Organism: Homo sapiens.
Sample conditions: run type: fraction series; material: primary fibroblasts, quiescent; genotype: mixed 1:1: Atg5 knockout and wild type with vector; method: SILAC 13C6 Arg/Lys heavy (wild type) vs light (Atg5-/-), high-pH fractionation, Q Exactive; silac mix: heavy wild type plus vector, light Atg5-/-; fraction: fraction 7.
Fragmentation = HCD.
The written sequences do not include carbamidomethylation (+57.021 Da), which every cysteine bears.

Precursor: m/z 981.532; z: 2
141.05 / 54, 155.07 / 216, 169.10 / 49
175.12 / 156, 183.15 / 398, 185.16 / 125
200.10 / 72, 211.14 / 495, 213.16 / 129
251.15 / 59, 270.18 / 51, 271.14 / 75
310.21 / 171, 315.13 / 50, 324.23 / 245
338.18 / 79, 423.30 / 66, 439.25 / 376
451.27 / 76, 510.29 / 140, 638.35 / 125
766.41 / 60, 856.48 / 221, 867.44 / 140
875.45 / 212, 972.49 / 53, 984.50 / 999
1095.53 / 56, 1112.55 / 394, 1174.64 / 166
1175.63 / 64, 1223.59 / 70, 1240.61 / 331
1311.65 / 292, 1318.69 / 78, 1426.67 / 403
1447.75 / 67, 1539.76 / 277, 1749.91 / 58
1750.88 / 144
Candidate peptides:
1) VLPLLDAQQPCYLLYR, near certain
Modifications: only the fixed ones
Share of listed intensity explained: 79%
Species: Homo sapiens
Observed mass: 1961.049 Da
Ions assigned: y1 at 175.12; LP-28 internal at 183.15; a2 at 185.16; AQ internal at 200.10; LP internal at 211.14; b2 at 213.16; b3 at 310.21; DAQ internal at 315.13; LPL internal at 324.23; y2 at 338.18; b4 at 423.30; PLLD internal at 439.25; y3 at 451.27; PLLDA internal at 510.29; PLLDAQ internal at 638.35; y14^2 at 875.45; y7 at 984.50; y8-17 at 1095.53; y8 at 1112.55; y9-17 at 1223.59; y9 at 1240.61; y10 at 1311.65; y11 at 1426.67; y12 at 1539.76; y14 at 1749.91